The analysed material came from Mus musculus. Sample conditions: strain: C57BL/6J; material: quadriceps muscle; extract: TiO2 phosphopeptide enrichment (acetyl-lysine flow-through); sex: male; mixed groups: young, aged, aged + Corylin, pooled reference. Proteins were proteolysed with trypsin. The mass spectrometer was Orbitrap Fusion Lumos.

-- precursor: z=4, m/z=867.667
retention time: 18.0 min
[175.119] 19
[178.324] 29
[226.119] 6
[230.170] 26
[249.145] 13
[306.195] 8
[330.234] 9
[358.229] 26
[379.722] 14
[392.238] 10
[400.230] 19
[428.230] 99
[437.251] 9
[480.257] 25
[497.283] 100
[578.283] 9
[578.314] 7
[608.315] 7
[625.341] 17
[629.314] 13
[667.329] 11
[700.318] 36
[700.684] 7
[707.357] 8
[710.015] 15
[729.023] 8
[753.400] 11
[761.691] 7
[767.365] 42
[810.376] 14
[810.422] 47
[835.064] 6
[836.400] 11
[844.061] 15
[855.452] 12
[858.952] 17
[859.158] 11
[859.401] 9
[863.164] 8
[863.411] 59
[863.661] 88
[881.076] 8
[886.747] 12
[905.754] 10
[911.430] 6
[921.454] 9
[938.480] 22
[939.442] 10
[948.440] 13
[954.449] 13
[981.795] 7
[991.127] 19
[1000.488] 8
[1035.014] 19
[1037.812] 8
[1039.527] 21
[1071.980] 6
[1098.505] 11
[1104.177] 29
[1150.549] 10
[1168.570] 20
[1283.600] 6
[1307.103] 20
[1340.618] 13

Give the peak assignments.
175.119 y1, 400.230 y3, 497.283 y4, 249.145 y4²⁺, 625.341 y5, 753.400 y6, 810.422 y7, 938.480 y8, 1039.527 y9, 1168.570 y10, 1283.600 y11, 1340.618 y12, 1035.014 y16²⁺, 1307.103 y21²⁺, 358.229 b1, 306.195 b3²⁺, 855.452 b5, 428.230 b5²⁺, 578.283 b8²⁺, 700.318 b10²⁺, 629.314 b12³⁺, 1000.488 b13²⁺, 667.329 b13³⁺, 710.015 b14³⁺, 729.023 b15³⁺, 1150.549 b16²⁺, 767.365 b16³⁺, 810.376 b17³⁺, 844.061 b18³⁺, 886.747 b19³⁺, 905.754 b20³⁺, 948.440 b21³⁺, 991.127 b22³⁺, 1098.505 b25³⁺, 480.257 y4-NH3, 608.315 y5-NH3, 921.454 y8-NH3, 330.234 a1, 863.164 precursor-H2O⁴⁺, 863.411 precursor-NH3⁴⁺, 226.119 QP internal, 230.170 cleaved tag, 863.661 precursor-NH3⁴⁺ M+1

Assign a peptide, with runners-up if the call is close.
[TMT6plex]-QPREDGNEEDK[TMT6plex]ENQGDETQGQQPPQR
Match confidence: 99%
Also possible: none

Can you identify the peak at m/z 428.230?
m/z 428.230 is labelled b5²⁺, which refers to the first 5 residues (QPRED), charge 2+.

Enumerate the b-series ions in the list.
b1, b3, b5, b8, b10, b12, b13, b14, b15, b16, b17, b18, b19, b20, b21, b22 and b25.

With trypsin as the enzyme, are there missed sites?
2 in total, after R3 and K11.